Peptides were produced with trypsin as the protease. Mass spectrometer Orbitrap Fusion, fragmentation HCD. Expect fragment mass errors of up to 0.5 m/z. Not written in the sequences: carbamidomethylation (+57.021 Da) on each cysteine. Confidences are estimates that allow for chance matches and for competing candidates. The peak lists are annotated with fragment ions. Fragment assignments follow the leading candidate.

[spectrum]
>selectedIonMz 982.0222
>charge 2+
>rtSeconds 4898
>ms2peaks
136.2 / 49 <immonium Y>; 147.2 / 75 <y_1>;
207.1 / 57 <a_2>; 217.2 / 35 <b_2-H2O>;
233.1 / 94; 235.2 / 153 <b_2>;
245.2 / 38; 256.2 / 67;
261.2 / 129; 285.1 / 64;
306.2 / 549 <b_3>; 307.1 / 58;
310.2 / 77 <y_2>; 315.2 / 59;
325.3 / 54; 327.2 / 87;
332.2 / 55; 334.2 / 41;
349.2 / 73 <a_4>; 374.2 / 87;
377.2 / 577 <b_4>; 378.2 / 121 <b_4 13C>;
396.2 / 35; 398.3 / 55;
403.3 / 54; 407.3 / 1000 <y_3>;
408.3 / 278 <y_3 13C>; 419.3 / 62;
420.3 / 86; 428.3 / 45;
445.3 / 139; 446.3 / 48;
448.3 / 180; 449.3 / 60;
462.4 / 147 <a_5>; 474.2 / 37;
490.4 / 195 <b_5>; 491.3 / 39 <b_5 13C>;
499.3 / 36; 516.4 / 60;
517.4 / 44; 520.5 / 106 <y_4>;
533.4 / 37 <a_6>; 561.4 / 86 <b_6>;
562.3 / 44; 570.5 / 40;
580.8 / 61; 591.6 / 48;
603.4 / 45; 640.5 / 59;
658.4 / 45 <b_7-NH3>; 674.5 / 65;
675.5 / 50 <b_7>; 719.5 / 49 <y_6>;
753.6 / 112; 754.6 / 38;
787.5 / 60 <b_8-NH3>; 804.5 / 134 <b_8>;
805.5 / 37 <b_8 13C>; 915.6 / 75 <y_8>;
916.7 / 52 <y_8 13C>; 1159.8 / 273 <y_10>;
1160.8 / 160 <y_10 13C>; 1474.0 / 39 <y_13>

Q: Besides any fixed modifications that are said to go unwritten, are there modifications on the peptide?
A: No modifications to list.

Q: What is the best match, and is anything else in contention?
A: AYAAIANEPFPVQAIPYK
Match confidence: almost certain

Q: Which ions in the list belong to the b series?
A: b2, b3, b4, b5, b6, b7 and b8.

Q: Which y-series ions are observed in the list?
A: y1, y2, y3, y4, y6, y8, y10 and y13.